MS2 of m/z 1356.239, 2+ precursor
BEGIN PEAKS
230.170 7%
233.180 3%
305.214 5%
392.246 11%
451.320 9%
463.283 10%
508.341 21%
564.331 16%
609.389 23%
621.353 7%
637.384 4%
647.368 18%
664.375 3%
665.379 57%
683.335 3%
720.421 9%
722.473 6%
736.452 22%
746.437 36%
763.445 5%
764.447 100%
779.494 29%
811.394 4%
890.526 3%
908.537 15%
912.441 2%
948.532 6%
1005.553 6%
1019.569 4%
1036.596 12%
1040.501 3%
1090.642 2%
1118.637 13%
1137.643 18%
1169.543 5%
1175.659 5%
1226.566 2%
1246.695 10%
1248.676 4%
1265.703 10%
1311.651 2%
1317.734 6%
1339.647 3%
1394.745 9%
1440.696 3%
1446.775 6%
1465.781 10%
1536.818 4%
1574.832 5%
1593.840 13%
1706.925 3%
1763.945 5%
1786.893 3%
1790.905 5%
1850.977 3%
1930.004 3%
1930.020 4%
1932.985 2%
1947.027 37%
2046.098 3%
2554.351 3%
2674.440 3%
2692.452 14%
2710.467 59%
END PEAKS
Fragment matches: 305.214: intact tag, 392.246: b1, 451.320: y1, 463.283: b2, 508.341: y2, 564.331: b3, 609.389: y3, 637.384: a4, 647.368: b4-H2O, 665.379: b4, 722.473: y4, 736.452: a5, 746.437: b5-H2O, 764.447: b5, 779.494: y5, 890.526: y6-H2O, 908.537: y6, 948.532: b7, 1005.553: b8, 1019.569: y7-NH3, 1036.596: y7, 1090.642: a9, 1118.637: b9, 1137.643: y8, 1175.659: b10, 1246.695: b11, 1248.676: y9-NH3, 1265.703: y9, 1317.734: b12, 1394.745: y10, 1446.775: b13, 1465.781: y11, 1536.818: y12, 1574.832: b14, 1593.840: y13, 1706.925: y14, 1763.945: y15, 1850.977: y16, 1930.020: y17-H2O, 1932.985: b17
Best hit: [+304.2071]-SATTVPSGLGAAEQTQEGLTGK[+304.2071]
Assignment confidence: 0.99
Formula: C103[13C]14H197N27[15N]4O41; Explained intensity: 74%; Protein: RCG25274, isoform CRA_a (Bsn, A6I338); Organism: Rattus norvegicus; Residues whose order the peaks leave open: none

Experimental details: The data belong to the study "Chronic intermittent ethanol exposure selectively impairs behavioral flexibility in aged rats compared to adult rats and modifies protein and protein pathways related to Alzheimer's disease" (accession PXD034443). The sample was obtained from Rattus norvegicus. Sample conditions: material: hippocampus; time: young adult (8 weeks old at start); tmt mix: ethanol gavage and water gavage rats; fraction: 22. Proteolysis was carried out with trypsin. The mass spectrometer was Q Exactive HF.